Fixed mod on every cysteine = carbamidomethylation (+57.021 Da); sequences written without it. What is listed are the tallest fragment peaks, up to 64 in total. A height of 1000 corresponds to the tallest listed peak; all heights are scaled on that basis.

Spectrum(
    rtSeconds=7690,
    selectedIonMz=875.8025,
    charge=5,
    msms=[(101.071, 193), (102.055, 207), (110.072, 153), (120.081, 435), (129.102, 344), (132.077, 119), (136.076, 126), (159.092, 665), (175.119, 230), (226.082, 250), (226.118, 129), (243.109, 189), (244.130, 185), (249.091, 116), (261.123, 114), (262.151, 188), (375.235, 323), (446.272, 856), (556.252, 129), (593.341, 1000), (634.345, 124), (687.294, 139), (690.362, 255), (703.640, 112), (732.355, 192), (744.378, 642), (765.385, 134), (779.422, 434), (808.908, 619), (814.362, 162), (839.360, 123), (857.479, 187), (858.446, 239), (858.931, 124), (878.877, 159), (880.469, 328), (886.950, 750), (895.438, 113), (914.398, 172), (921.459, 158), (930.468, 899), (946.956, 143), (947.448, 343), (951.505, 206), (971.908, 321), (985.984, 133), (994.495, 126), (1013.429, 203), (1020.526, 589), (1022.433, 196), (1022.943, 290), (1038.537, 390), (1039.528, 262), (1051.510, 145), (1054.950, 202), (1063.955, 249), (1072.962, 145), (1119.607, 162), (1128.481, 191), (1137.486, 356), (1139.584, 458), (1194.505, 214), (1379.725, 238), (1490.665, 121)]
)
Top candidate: M[Oxidation]TVAHMWFDNQIHEADTTENQSGVSFDKTSATWFALSR, confident
PTMs: oxidation on M1; Formula: C191H280N52O63S2; Precursor mass error: +0.3 ppm; Cleavages seen: 28 of 37; Protein: Sodium/potassium-transporting ATPase subunit alpha-1 (Atp1a1, Q8VDN2); Species: Mus musculus; Precursor neutral mass: 4373.976 Da; Residues whose order the peaks leave open: M1-T2, V3-H5, W7-I12, F26-D27
Peak assignments: immonium Q (101.071), immonium E (102.055), immonium H (110.072), immonium F (120.081), immonium W (159.092), y(1) (175.119), int. NQ (243.109), int. DK (244.130), b(2) (249.091), y(2) (262.151), y(3) (375.235), y(4) (446.272), b(5) (556.252), y(5) (593.341), y(11)++ (634.345), b(6) (687.294), y(13)++ (765.385), y(6) (779.422), y(14)++ (808.908), b(13)++ (814.362), b(21)+++ (839.360), y(15)++ (858.446), b(14)++ (878.877), y(7) (880.469), y(16)++ (886.950), b(15)++ (914.398), y(17)-H2O++ (921.459), y(17)++ (930.468), y(8) (951.505), b(16)++ (971.908), y(18)-NH3++ (985.984), y(18)++ (994.495), b(17)-H2O++ (1013.429), y(9)-H2O (1020.526), b(17)++ (1022.433), b(17)++ M+1 (1022.943), y(9) (1038.537), y(19)++ (1051.510), b(18)-H2O++ (1063.955), b(18)++ (1072.962), b(19)-H2O++ (1128.481), b(19)++ (1137.486), y(10) (1139.584), b(20)++ (1194.505), b(12) (1490.665)

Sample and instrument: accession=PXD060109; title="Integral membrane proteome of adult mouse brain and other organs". In terms of species, the sample is from Mus musculus. Sample details: genotype: wild type; material: intestine; extract: integral membrane fraction (carbonate-extracted); time: adult. The enzyme used for digestion was trypsin.